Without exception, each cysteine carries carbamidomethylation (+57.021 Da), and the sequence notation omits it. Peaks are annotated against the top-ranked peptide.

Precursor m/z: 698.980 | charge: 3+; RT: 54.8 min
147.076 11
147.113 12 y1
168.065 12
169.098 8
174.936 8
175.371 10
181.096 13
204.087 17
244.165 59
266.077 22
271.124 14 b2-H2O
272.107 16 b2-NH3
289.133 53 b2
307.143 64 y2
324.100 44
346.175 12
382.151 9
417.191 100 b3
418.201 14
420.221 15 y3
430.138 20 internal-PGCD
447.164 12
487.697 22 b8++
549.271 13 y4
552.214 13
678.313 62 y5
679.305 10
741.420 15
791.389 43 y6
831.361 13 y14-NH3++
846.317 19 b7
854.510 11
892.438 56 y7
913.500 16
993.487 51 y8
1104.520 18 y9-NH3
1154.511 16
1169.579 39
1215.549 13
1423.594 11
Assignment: CKQPGCDQQTTIEELCK [99%]
PTMs: only the fixed ones; Calculated mass: 2093.9180 Da; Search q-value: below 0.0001; Source protein: DNA polymerase (NEMVEDRAFT_v1g168297, A7SAB6); Location: 1065-1081; Taxon: Nematostella vectensis

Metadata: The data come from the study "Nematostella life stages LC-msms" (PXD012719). Taxonomy: Nematostella vectensis. Enzyme used for proteolysis: trypsin. Precursors were fragmented using HCD; instrument: Q Exactive.